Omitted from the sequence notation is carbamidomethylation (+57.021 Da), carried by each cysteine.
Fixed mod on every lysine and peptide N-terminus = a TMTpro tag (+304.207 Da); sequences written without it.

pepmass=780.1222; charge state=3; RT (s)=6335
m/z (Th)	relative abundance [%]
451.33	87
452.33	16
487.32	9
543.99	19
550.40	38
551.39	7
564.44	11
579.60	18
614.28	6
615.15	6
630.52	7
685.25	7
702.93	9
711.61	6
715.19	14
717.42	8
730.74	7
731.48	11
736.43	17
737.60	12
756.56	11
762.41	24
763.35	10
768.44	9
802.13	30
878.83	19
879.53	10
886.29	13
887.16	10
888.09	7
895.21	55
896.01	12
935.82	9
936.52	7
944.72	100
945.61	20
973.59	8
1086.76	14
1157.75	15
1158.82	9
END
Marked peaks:
  451.33 y1 +K
  550.40 y2 +V
  736.43 y3 +W
  630.52 b3 +VLL
  731.48 b4 +T
  973.59 b6 +EL
  1086.76 b7 +L
  543.99 b7^2+
  1157.75 b8 +A
  579.60 b8^2+
  802.13 b12^2+
  895.21 b13^2+ +W
  944.72 b14^2+ +V
  452.33 y1 isotope
  551.39 y2 isotope
  1158.82 b8 isotope
First choice: VLLTELLASNDEWVK
Chance of being right: 99%
Not ruled out: none found
Modified residues: only the fixed ones | Formula: C95[13C]14H178N20[15N]4O31 | Monoisotopic mass: 2337.3441 Da | Precursor error: +0.3 ppm | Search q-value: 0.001 | From protein: Ankyrin-3 (ANK3, Q12955) | Taxon: Homo sapiens | Stretches of unproven order: V1-L3, E5-L6, S9-E12

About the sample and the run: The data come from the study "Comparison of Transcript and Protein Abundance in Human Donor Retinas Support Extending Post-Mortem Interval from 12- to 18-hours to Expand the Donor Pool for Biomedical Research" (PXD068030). The sample was prepared from Homo sapiens. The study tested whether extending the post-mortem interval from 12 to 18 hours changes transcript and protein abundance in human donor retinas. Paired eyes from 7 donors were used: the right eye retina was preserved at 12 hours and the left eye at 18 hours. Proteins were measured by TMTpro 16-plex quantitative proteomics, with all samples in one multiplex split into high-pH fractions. Recorded for this sample: material: retina (macular punch inferior to fovea); mixed in multiplex: post-mortem interval 12 h and 18 h, 7 donors; fraction: high pH fraction 33% acetonitrile. Cleavage enzyme: trypsin. The measurements used Orbitrap Eclipse as the mass spectrometer and CID for fragmentation. Fragment m/z values are accurate only to about 0.5.